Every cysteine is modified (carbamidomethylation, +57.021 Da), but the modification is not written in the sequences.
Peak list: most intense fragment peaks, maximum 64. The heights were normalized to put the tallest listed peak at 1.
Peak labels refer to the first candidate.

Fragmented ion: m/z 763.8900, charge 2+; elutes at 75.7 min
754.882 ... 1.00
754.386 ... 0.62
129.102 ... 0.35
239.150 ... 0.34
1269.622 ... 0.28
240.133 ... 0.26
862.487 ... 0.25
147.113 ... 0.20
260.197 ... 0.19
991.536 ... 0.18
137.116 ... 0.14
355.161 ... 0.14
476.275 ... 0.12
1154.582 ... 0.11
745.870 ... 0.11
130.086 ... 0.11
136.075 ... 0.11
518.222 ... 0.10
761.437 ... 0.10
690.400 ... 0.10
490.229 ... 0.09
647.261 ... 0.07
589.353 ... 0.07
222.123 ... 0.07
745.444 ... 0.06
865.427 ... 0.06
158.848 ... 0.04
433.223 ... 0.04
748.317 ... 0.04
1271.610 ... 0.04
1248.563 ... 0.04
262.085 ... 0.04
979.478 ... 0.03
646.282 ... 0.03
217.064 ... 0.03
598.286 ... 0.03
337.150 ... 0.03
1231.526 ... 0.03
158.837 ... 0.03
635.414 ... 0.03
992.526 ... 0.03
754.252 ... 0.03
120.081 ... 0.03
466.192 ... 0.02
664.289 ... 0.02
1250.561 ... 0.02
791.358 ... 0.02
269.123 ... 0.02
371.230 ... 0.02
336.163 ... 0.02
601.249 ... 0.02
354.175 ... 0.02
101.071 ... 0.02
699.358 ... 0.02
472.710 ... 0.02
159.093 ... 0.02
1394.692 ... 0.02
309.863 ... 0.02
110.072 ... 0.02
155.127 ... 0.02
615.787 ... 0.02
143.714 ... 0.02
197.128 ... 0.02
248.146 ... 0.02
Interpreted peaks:
- y1+ +K, 147.113
- y2+ +I, 260.197
- y4+ +SE, 476.275
- y5+ +L, 589.353
- y6+ +T, 690.400
- y7+ +A, 761.437
- y8+ +T, 862.487
- y9+ +E, 991.536
- y10+ +Y, 1154.582
- y11+ +D, 1269.622
- y12++ +K, 699.358
- b5+, 664.289
- y1-H2O+, 129.102
- y1-NH3+, 130.086
- y3-H2O+, 371.230
- b2-H2O+, 239.150
- b2-NH3+, 240.133
- b3-H2O+, 354.175
- b3-NH3+, 355.161
- b4-NH3+, 518.222
- b5-H2O+, 646.282
- b5-NH3+, 647.261
- b6-NH3+, 748.317
- b11-H2O+, 1248.563
- a1+, 101.071
- parent-H2O++, 754.386
- parent-NH3++, 754.882
- imm. Y, 136.075
Peptide: QKDYETATLSEIK selected as M+1 (0.90)
PTMs: none | Calculated monoisotopic mass: 1524.7672 Da | Share of listed intensity explained: 79% | Protein match: Alpha-actinin-1 (ACTN1, P12814) | Species: Homo sapiens | Measured neutral mass: 1525.765 Da (M+1 peak) | Residues whose order the peaks leave open: S10-E11

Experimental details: The sample under study is from Homo sapiens. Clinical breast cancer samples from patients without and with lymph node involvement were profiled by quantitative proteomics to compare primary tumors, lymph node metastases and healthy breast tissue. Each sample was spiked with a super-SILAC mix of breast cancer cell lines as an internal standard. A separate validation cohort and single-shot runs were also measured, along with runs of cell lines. The peptides come from proteins digested with trypsin. Fragmented using HCD.